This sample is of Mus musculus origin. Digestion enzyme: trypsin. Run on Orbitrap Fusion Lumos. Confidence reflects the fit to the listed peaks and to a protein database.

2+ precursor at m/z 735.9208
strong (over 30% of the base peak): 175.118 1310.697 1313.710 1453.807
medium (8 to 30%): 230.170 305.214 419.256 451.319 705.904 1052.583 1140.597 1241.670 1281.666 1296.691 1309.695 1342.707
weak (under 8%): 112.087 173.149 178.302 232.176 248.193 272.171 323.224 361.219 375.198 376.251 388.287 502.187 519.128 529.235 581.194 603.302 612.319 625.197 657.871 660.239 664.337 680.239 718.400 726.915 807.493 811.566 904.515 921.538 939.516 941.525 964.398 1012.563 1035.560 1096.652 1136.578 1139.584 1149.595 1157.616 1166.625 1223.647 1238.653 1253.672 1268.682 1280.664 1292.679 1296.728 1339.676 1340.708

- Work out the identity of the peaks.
  m/z 175.12: y1
m/z 305.21: tag ion
m/z 1052.58: y6
m/z 419.26: b1
m/z 904.52: y5-NH3
m/z 921.54: y5
m/z 375.20: y3
m/z 664.34: b3
m/z 807.49: y4
m/z 1096.65: b4
m/z 1035.56: y6-NH3
m/z 112.09: imm. R-NH3
m/z 1296.73: b6
m/z 726.92: precursor-H2O++

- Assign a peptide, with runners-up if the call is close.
  [+304.2071]-NMNK[+304.2071]AER
Confidence in the match: confident

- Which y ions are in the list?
  y1, y3, y4, y5 and y6.

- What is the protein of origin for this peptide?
  Bleomycin hydrolase (Blmh, Q8R016), residues 356 to 362.

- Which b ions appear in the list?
  b1, b3, b4 and b6.

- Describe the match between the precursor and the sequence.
  The m/z calculates to 735.9208, so the error is 0.0 ppm.